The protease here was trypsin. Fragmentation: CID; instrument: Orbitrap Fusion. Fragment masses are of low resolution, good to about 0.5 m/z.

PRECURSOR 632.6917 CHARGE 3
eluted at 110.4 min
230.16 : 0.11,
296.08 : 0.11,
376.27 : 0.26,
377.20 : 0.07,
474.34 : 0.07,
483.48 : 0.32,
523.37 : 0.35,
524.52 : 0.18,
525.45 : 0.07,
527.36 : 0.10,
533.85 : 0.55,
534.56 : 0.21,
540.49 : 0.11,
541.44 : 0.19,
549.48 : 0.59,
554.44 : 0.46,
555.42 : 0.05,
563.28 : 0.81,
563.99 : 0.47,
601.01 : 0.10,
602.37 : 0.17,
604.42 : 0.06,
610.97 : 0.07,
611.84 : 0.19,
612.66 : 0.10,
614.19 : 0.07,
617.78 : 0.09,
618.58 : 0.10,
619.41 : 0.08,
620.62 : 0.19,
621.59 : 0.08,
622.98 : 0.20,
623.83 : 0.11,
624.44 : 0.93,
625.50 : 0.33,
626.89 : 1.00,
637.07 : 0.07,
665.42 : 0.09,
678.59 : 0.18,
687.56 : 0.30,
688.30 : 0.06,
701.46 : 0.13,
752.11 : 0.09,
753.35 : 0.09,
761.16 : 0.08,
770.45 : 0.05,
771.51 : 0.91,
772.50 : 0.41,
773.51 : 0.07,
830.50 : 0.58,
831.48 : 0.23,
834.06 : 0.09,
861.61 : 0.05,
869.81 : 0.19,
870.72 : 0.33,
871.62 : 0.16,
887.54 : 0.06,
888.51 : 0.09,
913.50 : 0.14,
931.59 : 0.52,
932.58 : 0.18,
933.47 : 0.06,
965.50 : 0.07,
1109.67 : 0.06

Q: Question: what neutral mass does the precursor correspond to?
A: The expression (m/z − 1.00728) × 3 evaluates to 1895.053 Da.

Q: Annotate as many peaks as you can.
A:
y1 +K(+229.16): 376.27
y2 +F: 523.37
y3 +T: 624.44
y4 +F: 771.51
y5 +H(+57.02): 965.50
y5^2+: 483.48
y6^2+ +T: 533.85
b4: 602.37
b5 +V: 701.46
b6 +E: 830.50
b7 +T: 931.59
b8^2+ +H(+57.02): 563.28
b9^2+ +F: 637.07
b10^2+ +T: 687.56
b11^2+ +F: 761.16
b7-H2O: 913.50
b8-H2O^2+: 554.44
b10-H2O^2+: 678.59
b11-H2O^2+: 752.11
precursor-H2O^3+: 626.89
y1 13C: 377.20
y3 13C: 625.50
y4 13C: 772.50
b6 13C: 831.48
b7 13C: 932.58

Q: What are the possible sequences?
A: (+229.16)-TTGIVETH(+57.02)FTFK(+229.16)
Match probability: 0.90
Other contenders: none close

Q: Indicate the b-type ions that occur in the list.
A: b4, b5, b6, b7, b8, b9, b10 and b11.